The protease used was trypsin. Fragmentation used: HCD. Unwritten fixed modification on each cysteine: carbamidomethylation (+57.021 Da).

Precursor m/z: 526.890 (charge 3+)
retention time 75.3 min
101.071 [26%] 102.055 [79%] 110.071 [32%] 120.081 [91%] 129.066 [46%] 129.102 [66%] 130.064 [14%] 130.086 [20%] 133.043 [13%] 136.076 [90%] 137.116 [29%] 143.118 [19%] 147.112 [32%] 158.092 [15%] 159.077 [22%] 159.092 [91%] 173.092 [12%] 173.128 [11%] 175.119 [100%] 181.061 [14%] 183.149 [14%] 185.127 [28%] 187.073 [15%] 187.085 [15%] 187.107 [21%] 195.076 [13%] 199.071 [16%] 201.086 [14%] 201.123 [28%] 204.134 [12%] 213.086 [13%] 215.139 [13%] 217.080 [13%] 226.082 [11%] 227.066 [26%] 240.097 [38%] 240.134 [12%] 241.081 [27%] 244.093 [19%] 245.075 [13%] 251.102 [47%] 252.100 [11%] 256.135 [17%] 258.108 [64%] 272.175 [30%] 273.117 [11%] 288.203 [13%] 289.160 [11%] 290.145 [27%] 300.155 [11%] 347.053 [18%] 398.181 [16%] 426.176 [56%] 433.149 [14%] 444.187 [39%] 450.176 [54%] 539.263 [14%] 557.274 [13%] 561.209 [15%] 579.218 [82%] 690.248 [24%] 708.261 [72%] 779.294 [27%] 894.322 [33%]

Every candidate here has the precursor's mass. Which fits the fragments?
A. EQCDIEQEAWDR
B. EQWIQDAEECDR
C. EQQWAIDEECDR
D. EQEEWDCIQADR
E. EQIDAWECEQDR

Candidate B. Matched fragment ions of the b and y series: 3 for A, 10 for B, 6 for C, 3 for D and 3 for E.

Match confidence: 0.99
Identified fragments: y1 at 175.119; y2 at 290.145; y3 at 450.176; y4 at 579.218; y5 at 708.261; y6 at 779.294; y7 at 894.322; b2 at 258.108; b3 at 444.187; b4 at 557.274; y1-NH3 at 158.092; y2-NH3 at 273.117; y3-NH3 at 433.149; y3-NH3 2+ at 217.080; y4-H2O at 561.209; y5-H2O at 690.248; b2-H2O at 240.097; b2-NH3 at 241.081; b3-H2O at 426.176; b4-H2O at 539.263; a1 at 102.055; AE-CO internal at 173.092; AE internal at 201.086; QD internal at 244.093; immonium Q at 101.071; immonium C(cam) at 133.043; immonium W at 159.092